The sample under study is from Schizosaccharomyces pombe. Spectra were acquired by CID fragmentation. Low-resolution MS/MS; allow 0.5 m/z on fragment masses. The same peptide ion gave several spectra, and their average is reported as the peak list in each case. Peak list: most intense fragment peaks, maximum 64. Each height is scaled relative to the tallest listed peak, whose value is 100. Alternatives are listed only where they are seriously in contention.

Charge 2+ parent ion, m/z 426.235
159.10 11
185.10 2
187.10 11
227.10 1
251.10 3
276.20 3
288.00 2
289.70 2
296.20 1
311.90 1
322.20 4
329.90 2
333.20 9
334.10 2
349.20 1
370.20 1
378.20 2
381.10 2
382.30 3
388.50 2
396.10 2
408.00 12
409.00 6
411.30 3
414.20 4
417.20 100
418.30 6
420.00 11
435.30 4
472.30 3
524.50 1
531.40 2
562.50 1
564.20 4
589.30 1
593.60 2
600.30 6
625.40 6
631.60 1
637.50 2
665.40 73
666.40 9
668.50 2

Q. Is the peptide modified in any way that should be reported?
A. No.

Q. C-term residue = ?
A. Arginine (R).

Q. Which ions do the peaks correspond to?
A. 322.20: y2 +FR; 435.30: y3 +I; 665.40: y5 +TE; 333.20: y5²⁺; 187.10: b2 +SV; 159.10: a2; 666.40: y5+i

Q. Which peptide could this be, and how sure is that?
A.
1) SVTEIFR (0.98)